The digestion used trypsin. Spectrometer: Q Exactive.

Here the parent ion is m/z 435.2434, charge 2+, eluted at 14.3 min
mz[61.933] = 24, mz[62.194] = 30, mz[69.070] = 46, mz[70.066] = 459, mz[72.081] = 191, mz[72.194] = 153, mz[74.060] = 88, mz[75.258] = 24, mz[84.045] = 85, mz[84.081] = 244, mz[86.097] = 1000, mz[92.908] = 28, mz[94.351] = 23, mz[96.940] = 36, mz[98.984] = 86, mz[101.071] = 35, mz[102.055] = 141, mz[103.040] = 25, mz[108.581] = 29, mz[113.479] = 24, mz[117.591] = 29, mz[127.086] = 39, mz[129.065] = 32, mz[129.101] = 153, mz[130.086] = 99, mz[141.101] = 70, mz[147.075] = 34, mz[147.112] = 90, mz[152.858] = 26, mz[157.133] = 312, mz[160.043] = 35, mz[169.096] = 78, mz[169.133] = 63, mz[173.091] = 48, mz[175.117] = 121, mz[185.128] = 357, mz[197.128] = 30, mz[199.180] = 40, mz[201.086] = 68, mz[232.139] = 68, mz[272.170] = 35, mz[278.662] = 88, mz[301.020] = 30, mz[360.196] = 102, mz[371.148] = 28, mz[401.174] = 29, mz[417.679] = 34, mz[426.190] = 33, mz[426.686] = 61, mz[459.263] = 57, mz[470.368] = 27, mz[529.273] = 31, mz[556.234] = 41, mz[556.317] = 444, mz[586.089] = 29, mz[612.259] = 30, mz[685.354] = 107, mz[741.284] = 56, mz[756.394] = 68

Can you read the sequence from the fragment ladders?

Taking the precursor at m/z 435.2434 with its charge of 2+, we get a neutral mass of 868.472 Da.

y ladder, read from the C-terminal end, beginning with water plus a proton (19.018):
y1 175.117: +156.099 = R
y2 232.139: +57.022 = G
y3 360.196: +128.057 = Q
y4 459.263: +99.067 = V
y5 556.317: +97.054 = P
y6 685.354: +129.037 = E
y7 756.394: +71.040 = A
What is left from the last y ion to MH+: 113.09 = L/I

Result: IAEPVQGR, 868.477 Da (calculated). Note that the steps do not separate L from I.

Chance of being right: 99%
Interpreted peaks: 175.117 [y1], 232.139 [y2], 360.196 [y3], 459.263 [y4], 556.317 [y5], 278.662 [y5++], 685.354 [y6], 756.394 [y7], 185.128 [b2], 157.133 [a2], 169.133 [internal PV-CO], 173.091 [internal AE-CO], 197.128 [internal PV], 201.086 [internal AE], 70.066 [imm P], 72.081 [imm V], 84.045 [imm E-H2O], 86.097 [imm L/I], 101.071 [imm Q], 102.055 [imm E]